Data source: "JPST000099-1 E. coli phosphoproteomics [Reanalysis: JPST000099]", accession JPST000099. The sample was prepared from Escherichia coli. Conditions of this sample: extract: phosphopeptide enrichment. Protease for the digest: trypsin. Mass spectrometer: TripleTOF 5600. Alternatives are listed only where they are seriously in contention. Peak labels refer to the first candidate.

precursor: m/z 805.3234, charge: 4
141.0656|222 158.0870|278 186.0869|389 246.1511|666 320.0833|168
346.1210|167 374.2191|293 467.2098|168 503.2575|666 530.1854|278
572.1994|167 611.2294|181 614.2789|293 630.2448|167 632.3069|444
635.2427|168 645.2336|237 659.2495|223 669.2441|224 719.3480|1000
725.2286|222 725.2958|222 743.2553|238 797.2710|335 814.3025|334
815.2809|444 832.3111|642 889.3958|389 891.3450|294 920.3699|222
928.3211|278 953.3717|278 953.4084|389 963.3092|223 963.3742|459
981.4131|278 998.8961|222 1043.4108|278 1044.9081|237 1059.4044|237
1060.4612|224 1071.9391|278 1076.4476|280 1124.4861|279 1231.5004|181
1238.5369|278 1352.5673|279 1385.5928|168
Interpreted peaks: 374.2191 y(3) +QAR; 503.2575 y(4) +E; 632.3069 y(5) +E; 719.3480 y(6) +S; 953.4084 y(8) +M[Oxidation]S; 1124.4861 y(10) +GN; 1238.5369 y(11) +N; 1352.5673 y(13) +GG; 1043.4108 y(21)++; 1071.9391 y(22)++ +G; 186.0869 b(2) +NA; 832.3111 b(9); 963.3742 b(10) +M; 1076.4476 b(11) +L; 725.2958 y(14)-NH3++; 891.3450 y(17)-H2O++; 920.3699 y(18)-NH3++; 998.8961 y(20)-H2O++; 814.3025 b(9)-H2O; 815.2809 b(9)-NH3; 1059.4044 b(11)-NH3
Likeliest peptide: NASNDGSEGMLGAGTGM[Oxidation]DANGGNGNM[Oxidation]SSEEQAR - fairly confident
Formula: C119H192N42O57S3
Calculated mass: 3217.2579 Da
Precursor error: +2.1 ppm
Bond coverage: 13 of 32
From protein: Peptidoglycan-associated lipoprotein (pal, P0A913)
Position in protein: 27-59
Stretches of unproven order: N1-A2, S3-G9, A13-N20, G24-N25, M26-S27, Q31-R33